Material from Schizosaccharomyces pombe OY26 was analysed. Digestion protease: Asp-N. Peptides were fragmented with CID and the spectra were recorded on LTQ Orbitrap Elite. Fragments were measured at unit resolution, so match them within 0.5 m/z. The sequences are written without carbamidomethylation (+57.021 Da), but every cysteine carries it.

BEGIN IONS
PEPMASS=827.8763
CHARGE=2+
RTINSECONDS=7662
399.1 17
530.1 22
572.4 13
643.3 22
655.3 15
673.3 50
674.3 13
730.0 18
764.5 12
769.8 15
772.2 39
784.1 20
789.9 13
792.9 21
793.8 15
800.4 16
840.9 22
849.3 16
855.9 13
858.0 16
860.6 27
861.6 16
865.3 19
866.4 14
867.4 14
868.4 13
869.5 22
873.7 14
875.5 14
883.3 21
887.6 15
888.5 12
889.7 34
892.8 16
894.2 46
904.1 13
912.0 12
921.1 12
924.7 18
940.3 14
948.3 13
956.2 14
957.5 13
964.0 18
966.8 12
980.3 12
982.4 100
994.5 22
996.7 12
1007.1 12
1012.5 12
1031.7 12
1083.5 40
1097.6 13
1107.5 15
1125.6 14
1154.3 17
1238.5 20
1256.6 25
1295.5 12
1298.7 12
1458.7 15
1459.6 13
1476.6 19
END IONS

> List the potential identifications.
DLQTNTPIELMGYC (near certain, 99%)

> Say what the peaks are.
y3 at 399.1, y4 at 530.1, y5 at 643.3, y6 at 772.2, y8 at 982.4, y9 at 1083.5, y11 at 1298.7, b5 at 572.4, b6 at 673.3, b8 at 883.3, b9 at 1012.5, b10 at 1125.6, b11 at 1256.6, b13 at 1476.6, b6-H2O at 655.3, b9-H2O at 994.5, b10-H2O at 1107.5, b11-H2O at 1238.5, b13-H2O at 1458.7, b6 M+1 at 674.3

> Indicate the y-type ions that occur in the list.
y3, y4, y5, y6, y8, y9 and y11.

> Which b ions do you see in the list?
b5, b6, b8, b9, b10, b11 and b13.

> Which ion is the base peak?
That's y8 at m/z 982.4, in other words the last 8 residues (PIELMGYC), charge 1+.